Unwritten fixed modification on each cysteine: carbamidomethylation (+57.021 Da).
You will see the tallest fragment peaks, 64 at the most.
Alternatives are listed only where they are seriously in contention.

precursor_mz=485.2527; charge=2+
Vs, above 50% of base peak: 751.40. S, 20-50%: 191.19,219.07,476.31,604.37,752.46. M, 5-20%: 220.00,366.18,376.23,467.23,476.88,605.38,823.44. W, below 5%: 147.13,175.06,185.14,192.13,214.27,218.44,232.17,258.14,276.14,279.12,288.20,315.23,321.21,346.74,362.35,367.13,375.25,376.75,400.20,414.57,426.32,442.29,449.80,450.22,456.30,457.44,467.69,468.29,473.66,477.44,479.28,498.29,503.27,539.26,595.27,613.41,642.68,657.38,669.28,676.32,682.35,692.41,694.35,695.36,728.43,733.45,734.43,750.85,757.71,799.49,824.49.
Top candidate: AFFTQVEK
Match probability: 99%
Formula: C46H68N10O13; Calculated monoisotopic mass: 968.4967 Da; Precursor error: -6.1 ppm; Bonds covered: 6 of 7
Explained peaks: 147.13: y1 | 191.19: a2 | 219.07: b2 | 276.14: y2 | 366.18: b3 | 367.13: b3 isotope | 375.25: y3 | 376.23: y6++ | 467.23: b4 | 476.31: precursor-H2O++ | 503.27: y4 | 604.37: y5 | 605.38: y5 isotope | 694.35: b6 | 695.36: b6 isotope | 733.45: y6-H2O | 751.40: y6 | 752.46: y6 isotope | 823.44: b7 | 824.49: b7 isotope

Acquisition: The analysed material came from Prymnesium parvum. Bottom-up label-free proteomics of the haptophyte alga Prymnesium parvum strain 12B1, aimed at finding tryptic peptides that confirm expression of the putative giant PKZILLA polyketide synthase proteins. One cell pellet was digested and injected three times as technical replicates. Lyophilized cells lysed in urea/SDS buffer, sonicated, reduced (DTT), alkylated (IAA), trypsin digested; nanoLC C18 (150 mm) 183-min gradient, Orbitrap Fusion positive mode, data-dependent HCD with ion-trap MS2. The sample: strain: 12B1; material: lyophilized cell pellet; extract: tryptic peptides (urea/SDS lysate). Digested with trypsin. The instrument was Orbitrap Fusion, and the fragmentation method was CID. The fragment scans are low resolution (about ±0.5 m/z).